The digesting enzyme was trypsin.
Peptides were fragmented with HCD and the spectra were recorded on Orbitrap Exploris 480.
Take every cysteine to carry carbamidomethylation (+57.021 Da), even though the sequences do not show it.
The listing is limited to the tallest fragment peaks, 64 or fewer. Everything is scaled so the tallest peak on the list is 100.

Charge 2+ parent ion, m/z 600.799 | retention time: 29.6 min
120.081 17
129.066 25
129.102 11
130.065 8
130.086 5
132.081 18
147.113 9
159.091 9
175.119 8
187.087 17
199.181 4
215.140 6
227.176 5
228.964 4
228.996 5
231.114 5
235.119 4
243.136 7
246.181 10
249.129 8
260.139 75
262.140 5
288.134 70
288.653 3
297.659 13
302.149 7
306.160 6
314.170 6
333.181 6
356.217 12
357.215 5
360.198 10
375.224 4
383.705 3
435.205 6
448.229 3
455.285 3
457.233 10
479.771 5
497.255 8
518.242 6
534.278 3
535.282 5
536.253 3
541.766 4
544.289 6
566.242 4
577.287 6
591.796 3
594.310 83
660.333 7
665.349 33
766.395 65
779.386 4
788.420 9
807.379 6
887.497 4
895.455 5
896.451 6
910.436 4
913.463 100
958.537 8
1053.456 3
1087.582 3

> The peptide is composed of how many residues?
It contains 11 residues.

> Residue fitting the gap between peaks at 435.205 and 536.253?
Delta = 101.048; match: threonine (T) (residue mass 101.048).

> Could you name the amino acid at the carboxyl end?
The residue is arginine (R).

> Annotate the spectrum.
y1 +R (175.119) | y4 +GAG (360.198) | y5 +H (497.255) | y5^2 (249.129) | y6 +P (594.310) | y6^2 (297.659) | y7 +A (665.349) | y7^2 (333.181) | y8 +T (766.395) | y8^2 (383.705) | y9 +F (913.463) | y9^2 (457.233) | b2 +TW (288.134) | b3 +F (435.205) | b4 +T (536.253) | y6-NH3 (577.287) | y9-H2O (895.455) | y9-NH3 (896.451) | y9-H2O^2 (448.229) | y10-NH3^2 (541.766) | b4-H2O (518.242) | a2 (260.139) | parent-H2O^2 (591.796) | internal-GA (129.066) | internal-PH (235.119) | imm. F (120.081) | imm. W (159.091)

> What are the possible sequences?
TWFTAPHGAGR (prob. 99%)